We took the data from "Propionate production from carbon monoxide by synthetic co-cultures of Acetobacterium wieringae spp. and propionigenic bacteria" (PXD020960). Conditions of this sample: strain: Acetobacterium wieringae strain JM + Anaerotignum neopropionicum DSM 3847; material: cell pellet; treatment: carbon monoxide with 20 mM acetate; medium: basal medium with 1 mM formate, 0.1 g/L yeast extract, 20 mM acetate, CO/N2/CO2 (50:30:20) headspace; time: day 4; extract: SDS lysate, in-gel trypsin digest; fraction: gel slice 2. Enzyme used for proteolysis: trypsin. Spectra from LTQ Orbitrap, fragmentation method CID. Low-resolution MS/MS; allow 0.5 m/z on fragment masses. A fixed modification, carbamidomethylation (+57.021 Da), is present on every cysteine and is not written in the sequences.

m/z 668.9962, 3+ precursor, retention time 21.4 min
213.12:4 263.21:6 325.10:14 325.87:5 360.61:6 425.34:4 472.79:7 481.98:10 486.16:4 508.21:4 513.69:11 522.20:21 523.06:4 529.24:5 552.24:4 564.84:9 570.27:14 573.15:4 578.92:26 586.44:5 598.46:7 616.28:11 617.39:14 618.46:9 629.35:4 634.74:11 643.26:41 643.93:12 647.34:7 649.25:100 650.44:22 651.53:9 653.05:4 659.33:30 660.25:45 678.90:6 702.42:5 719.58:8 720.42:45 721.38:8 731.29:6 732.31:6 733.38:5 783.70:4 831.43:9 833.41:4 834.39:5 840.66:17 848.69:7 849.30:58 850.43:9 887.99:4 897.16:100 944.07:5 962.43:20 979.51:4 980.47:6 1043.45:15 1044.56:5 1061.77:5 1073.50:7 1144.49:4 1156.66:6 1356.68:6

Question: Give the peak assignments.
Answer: 649.25 is y5 | 897.16 is y15^2 | 849.30 is y7 | 720.42 is y6 | 643.26 is b11^2 | 578.92 is b10^2 | 650.44 is y5+i | 962.43 is y8 | 840.66 is y14^2 | 1043.45 is b9 or y9-18 | 570.27 is b10-17^2 or b10-18^2 | 325.10 is y5^2 | 513.69 is b9-18^2 or b9-17^2 | 634.74 is b11-18^2 or b11-17^2 | 481.98 is y8^2 | 850.43 is y7+i | 831.43 is y14-18^2 or y7-18 | 721.38 is y6+i | 1156.66 is b10 | 678.90 is b12^2 | 1356.68 is b12 | 360.61 is y6^2 | 213.12 is b2 | 552.24 is y4 | 425.34 is y7^2 | 887.99 is y15-18^2

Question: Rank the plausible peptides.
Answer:
  LVLDKNNM(ox)VIEAPDM(ox)DR, 99%

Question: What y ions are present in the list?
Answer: y4, y5, y6, y7, y8, y14 and y15.

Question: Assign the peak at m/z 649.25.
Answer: Peak at m/z 649.25, assigned y5: the last 5 residues (PDMDR), charge 1+.

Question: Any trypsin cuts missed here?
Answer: 1 skipped, after K5.

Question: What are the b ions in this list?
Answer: b2, b10, b11 and b12.